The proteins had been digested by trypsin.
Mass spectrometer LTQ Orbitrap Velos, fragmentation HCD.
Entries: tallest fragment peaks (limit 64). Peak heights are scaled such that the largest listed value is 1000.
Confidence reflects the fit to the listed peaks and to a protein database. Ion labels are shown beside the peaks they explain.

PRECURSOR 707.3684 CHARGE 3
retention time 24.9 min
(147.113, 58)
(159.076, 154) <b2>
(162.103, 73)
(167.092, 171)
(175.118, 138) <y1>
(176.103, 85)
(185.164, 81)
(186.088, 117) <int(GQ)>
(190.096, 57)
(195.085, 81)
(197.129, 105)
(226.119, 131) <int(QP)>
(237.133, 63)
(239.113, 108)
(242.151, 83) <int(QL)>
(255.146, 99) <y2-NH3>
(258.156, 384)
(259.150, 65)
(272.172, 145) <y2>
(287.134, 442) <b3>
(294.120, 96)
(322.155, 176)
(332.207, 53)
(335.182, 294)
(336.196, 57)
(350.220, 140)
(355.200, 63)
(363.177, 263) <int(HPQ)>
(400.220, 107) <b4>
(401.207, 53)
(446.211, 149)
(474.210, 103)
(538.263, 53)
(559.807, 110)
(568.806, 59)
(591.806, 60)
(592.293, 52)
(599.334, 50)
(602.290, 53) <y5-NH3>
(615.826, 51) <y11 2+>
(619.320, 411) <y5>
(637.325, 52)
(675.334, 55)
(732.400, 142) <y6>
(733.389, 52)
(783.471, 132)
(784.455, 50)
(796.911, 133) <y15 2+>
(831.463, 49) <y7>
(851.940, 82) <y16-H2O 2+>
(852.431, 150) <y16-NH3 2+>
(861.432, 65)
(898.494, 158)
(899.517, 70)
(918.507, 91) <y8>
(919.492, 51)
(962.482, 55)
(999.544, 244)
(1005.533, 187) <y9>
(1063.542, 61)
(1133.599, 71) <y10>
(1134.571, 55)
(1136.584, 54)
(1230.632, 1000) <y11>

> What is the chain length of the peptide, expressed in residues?
Number of residues: 20.

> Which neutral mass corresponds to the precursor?
That works out to 2119.083 Da: (m/z − 1.00728) × 3.

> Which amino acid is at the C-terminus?
The residue is arginine (R).

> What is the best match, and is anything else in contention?
TGQLQPAGHPQSSVLPSYPR [secure]

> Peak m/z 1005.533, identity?
m/z 1005.533 corresponds to y9, i.e. the last 9 residues (SSVLPSYPR), charge 1+.